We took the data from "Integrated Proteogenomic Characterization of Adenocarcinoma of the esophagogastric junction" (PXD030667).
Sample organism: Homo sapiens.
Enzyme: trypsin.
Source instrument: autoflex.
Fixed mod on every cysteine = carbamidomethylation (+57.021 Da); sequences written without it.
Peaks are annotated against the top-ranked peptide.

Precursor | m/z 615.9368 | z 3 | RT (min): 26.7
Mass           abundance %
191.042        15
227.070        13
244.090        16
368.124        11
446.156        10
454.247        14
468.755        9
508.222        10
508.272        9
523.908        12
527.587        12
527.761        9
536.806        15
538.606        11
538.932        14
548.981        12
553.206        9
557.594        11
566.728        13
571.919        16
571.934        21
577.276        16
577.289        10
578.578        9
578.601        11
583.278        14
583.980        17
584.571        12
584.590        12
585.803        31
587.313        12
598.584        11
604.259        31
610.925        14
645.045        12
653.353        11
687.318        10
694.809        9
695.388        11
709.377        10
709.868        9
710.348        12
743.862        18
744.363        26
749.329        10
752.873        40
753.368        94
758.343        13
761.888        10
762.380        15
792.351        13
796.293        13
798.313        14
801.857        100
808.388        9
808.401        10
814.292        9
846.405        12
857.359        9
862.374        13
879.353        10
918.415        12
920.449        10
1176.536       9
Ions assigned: 792.351: y6, 920.449: y7, 585.803: y9^2, 758.343: y12^2, 801.857: y13^2, 244.090: b2, 446.156: b4, 508.272: y8-H2O^2, 536.806: y9-H3PO4^2, 577.289: y9-NH3^2, 749.329: y12-H2O^2, 752.873: y13-H3PO4^2, 857.359: y14-NH3^2, 227.070: b2-NH3, 583.278: precursor-H3PO4^3
Potential peptides:
1) DQSDDDHLKDLS[+79.9663]LHK, very likely
Molecular formula: C73H117N22O32P; Monoisotopic mass: 1844.7942 Da; Precursor error: -3.0 ppm; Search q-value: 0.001; Protein match: Phospholipid-transporting ATPase ABCA1 (ABCA1, O95477); Residues: 2223-2237; Order not shown by the fragments: D1-Q2, H7-L8, D10-K15